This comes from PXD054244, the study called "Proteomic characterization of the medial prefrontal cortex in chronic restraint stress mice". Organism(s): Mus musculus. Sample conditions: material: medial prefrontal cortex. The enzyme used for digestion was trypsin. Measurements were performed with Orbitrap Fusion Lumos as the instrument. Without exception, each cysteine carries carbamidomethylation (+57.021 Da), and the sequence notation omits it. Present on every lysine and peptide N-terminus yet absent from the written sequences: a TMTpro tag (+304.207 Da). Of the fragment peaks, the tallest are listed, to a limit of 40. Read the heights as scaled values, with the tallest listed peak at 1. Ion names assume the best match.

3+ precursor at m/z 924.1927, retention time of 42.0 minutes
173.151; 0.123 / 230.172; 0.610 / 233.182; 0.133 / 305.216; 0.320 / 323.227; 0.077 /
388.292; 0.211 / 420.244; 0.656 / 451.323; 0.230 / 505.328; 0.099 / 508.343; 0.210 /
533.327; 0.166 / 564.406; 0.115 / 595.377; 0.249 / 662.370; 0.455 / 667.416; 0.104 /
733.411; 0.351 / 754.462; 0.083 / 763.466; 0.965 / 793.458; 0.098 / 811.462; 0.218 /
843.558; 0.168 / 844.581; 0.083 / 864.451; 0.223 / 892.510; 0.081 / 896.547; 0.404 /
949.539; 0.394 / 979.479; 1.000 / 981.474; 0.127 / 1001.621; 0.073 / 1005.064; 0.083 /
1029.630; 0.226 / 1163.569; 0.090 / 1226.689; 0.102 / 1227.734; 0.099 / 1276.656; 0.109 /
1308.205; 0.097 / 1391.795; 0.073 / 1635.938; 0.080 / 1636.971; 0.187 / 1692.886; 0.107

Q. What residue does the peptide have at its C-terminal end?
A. K, that is, lysine.

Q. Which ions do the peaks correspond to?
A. y1 451.323; y2 508.343; y3 595.377; y5 763.466; y6 892.510; y7 949.539; y12²⁺ 896.547; b1 420.244; b2 533.327; b3 662.370; b4 733.411; b5 864.451; b6 979.479; b8 1163.569; b9 1276.656; a2 505.328; whole tag 305.216

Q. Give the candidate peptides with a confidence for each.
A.
  DIEAMDPSILKGEPASGK	99%